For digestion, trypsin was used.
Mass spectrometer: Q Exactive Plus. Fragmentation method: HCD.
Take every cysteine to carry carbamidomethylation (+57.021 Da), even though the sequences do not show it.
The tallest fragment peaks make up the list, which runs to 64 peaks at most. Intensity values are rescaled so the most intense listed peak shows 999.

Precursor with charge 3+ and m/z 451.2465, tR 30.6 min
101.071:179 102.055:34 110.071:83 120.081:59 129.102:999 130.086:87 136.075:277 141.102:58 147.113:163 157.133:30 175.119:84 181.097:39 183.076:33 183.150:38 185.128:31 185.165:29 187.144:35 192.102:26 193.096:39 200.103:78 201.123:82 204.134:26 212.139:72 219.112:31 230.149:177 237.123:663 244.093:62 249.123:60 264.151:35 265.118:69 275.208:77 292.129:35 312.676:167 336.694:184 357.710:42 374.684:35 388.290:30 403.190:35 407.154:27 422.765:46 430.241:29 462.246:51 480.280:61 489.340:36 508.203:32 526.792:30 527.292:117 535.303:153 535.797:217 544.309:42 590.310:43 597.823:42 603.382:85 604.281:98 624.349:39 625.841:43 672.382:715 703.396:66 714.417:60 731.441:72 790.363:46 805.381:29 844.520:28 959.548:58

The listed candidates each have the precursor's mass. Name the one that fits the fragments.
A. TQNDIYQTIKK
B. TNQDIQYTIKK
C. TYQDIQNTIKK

C
Matched b and y ions stand at 5 for A, 5 for B and 14 for C.

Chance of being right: 0.99
Peak assignments: 147.113 [y1], 275.208 [y2], 388.290 [y3], 489.340 [y4], 603.382 [y5], 731.441 [y6], 844.520 [y7], 422.765 [y7^2+], 959.548 [y8], 480.280 [y8^2+], 544.309 [y9^2+], 625.841 [y10^2+], 265.118 [b2], 508.203 [b4], 129.102 [y1-18], 130.086 [y1-17], 714.417 [y6-17], 357.710 [y6-17^2+], 535.303 [y9-18^2+], 535.797 [y9-17^2+], 237.123 [a2], 407.154 [internal-YQD], 101.071 [Q immonium], 136.075 [Y immonium]